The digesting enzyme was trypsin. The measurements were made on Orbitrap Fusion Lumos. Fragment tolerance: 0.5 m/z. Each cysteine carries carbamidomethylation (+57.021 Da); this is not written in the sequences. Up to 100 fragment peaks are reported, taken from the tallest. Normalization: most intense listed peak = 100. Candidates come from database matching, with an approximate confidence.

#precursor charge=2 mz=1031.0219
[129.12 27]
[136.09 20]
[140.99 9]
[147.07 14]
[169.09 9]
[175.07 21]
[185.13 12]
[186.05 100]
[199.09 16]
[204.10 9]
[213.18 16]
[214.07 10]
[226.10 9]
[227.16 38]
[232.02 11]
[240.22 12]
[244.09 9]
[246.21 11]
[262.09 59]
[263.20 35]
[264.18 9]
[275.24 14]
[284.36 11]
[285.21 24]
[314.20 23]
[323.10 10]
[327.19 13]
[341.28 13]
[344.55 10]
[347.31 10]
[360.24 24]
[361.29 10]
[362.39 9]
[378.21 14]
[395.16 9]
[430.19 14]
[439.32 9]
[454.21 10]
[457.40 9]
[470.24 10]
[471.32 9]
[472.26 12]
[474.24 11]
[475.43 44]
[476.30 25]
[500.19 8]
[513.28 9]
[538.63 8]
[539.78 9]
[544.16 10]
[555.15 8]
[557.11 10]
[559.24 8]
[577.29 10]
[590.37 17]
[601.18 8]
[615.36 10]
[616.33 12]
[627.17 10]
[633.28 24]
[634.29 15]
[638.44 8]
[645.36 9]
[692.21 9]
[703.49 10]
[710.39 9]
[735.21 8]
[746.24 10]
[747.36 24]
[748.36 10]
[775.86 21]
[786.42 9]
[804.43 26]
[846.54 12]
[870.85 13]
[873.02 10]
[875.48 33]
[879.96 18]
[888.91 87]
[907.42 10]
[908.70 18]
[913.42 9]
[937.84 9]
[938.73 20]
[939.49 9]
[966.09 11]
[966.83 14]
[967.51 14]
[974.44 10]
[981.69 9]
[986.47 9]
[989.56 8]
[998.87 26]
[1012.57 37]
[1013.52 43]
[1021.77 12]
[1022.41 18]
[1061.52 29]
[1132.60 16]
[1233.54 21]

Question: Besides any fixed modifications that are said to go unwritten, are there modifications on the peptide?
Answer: No reportable modification.

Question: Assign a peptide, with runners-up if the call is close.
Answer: ANVPESTETASVATIDAEKK (0.99)

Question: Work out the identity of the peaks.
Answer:
y1: 147.07
y2: 275.24
y4: 475.43
y5: 590.37
y6: 703.49
y7: 804.43
y8: 875.48
y9: 974.44
y10: 1061.52
y11: 1132.60
y12: 1233.54
y15^2: 775.86
y17^2: 888.91
b2: 186.05
b3: 285.21
y1-H2O: 129.12
y7-H2O: 786.42
b2-NH3: 169.09

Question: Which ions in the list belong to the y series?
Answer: y1, y2, y4, y5, y6, y7, y8, y9, y10, y11, y12, y15 and y17.

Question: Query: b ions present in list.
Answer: b2 and b3.

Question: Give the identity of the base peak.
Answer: The ion observed at m/z 186.05 is b2. It represents the first 2 residues (AN), charge 1+.

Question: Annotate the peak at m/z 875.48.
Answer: The peak at m/z 875.48 belongs to y8, i.e. the last 8 residues (ATIDAEKK), charge 1+.